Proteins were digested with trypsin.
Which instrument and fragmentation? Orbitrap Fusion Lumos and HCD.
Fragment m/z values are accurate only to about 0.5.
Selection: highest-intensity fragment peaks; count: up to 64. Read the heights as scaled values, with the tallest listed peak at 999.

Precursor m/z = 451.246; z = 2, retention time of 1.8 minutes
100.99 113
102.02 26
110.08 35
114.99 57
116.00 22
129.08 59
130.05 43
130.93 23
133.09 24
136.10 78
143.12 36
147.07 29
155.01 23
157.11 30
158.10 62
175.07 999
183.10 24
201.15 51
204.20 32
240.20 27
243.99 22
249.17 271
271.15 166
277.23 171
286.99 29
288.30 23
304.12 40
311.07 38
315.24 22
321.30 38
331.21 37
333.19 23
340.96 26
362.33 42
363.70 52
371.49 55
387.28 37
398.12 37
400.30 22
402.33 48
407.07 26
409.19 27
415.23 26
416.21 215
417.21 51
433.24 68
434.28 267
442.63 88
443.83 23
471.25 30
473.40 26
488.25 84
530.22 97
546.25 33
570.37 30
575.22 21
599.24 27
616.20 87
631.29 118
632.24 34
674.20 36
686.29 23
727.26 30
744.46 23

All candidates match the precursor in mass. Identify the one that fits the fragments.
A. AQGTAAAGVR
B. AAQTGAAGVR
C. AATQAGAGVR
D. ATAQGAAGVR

The answer is B. A count of matched b and y ions gives 6 for A, 10 for B, 8 for C and 8 for D.

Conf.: near certain, 99%
Ions assigned:
114.99 → a2
143.12 → b2
157.11 → y1-H2O
158.10 → y1-NH3
175.07 → y1
271.15 → b3
331.21 → y3
402.33 → y4
416.21 → y9 2+
530.22 → y6
631.29 → y7
632.24 → y7 iso1
727.26 → b9